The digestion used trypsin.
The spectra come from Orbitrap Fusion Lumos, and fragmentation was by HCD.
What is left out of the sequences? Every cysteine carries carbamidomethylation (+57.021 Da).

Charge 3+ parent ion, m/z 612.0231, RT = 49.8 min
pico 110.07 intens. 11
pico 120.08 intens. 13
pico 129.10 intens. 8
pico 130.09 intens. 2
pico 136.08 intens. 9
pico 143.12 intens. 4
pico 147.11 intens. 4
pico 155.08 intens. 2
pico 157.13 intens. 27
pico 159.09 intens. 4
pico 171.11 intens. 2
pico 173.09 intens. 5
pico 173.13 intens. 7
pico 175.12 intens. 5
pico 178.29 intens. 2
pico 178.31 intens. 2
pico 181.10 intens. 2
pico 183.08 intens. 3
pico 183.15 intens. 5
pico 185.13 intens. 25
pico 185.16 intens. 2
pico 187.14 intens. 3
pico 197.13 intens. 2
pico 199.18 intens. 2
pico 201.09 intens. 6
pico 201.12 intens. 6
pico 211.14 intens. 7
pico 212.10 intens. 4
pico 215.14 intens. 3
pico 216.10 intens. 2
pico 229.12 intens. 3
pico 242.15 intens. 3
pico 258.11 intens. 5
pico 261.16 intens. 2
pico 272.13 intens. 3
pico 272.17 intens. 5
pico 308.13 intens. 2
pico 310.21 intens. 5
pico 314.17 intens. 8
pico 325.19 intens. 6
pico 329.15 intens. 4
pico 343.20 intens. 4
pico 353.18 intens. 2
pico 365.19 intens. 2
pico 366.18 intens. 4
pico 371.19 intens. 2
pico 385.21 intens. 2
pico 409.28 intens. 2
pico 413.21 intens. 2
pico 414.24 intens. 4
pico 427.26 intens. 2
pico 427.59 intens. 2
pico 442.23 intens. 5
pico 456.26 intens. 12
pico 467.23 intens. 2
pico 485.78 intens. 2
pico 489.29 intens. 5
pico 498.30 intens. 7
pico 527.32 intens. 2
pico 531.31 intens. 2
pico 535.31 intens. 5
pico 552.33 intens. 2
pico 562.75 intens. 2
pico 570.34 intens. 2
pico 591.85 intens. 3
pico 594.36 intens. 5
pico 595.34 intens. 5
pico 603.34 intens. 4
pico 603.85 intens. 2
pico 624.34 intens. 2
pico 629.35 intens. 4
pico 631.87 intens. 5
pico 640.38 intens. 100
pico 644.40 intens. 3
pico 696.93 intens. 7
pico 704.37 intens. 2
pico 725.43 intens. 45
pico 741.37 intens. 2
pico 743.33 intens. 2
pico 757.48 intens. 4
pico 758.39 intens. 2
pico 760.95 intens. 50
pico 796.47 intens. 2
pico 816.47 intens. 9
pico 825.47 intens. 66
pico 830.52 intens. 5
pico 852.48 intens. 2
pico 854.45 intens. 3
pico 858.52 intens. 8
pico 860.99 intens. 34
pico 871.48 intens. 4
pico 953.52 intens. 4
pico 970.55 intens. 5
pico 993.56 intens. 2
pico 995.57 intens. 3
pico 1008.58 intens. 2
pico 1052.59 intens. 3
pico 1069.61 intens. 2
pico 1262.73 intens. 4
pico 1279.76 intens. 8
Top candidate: LAEAGIPLVVIENSRPR (confidence 0.99)
Modified residues: none
Molecular formula: C81H140N24O24
Bonds covered: 14 of 16
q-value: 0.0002
Measured neutral mass: 1833.047 Da
Labelled peaks:
y1 +R	175.12
y2 +P	272.17
y5 +NSR	629.35
y6 +E	758.39
y7 +I	871.48
y8 +V	970.55
y8++	485.78
y9 +V	1069.61
y9++	535.31
y10++ +L	591.85
y11 +P	1279.76
y11++	640.38
y12++ +I	696.93
y13++ +G	725.43
y14++ +A	760.95
y15++ +E	825.47
y16++ +A	860.99
b2 +LA	185.13
b3 +E	314.17
b4 +A	385.21
b5 +G	442.23
y6-NH3	741.37
y7-NH3	854.45
y8-NH3	953.52
y9-NH3	1052.59
y11-NH3	1262.73
y11-NH3++	631.87
y15-H2O++	816.47
y16-NH3++	852.48
a2	157.13
a5	414.24
int GI-CO	143.12
int GI	171.11
int AE-CO	173.09
int AE-H2O	183.08
int IP-CO	183.15
int AE	201.09
int IP	211.14
int AGI	242.15
int EAG	258.11
int AEA	272.13
int PLV	310.21
int AEAG	329.15
int EAGI	371.19
int PLVV	409.28
Likely interfering peptide: DIHTLLWVAR, 2+, precursor 612.35. Ions: b2 229.12, b3 366.18, b4 467.23, y4 531.31, y6 757.48, y7 858.52